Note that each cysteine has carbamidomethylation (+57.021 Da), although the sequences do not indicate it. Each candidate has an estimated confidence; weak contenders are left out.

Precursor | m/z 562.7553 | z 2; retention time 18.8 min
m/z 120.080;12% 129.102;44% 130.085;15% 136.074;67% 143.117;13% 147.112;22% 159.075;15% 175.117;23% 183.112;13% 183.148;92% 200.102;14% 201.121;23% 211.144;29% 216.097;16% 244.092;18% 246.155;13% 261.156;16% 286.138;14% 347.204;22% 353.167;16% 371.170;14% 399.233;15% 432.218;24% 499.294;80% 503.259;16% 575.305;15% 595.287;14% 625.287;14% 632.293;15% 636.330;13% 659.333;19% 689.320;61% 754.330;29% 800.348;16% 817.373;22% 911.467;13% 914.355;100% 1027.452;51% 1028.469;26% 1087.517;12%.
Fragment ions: 175.12 -> y(1); 246.16 -> y(2); 347.20 -> y(3); 625.29 -> y(5); 754.33 -> y(6); 914.36 -> y(7); 1027.45 -> y(8); 211.14 -> b(2); 371.17 -> b(3); 353.17 -> b(3)-H2O; 183.15 -> a(2); 136.07 -> immonium Y
Proposed sequence: PLCEYDTAR - near certain, 99%
Modified residues: only the fixed ones; Chemical formula: C47H73N13O17S; Theoretical neutral mass: 1123.4968 Da; Mass error: -0.7 ppm; Backbone bonds with an ion: 7 of 8; Protein match: Ubiquitin carboxyl-terminal hydrolase 7 (math-33, Q7JKC3); Neutral mass: 1123.496 Da

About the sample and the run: The origin of the sample is Caenorhabditis elegans. Experimental condition: material: embryos; treatment: heat stress (26 °C); extract: GFP-Trap immunoprecipitation. Proteins were subjected to digestion with trypsin. Acquired on Orbitrap Exploris 480 with HCD.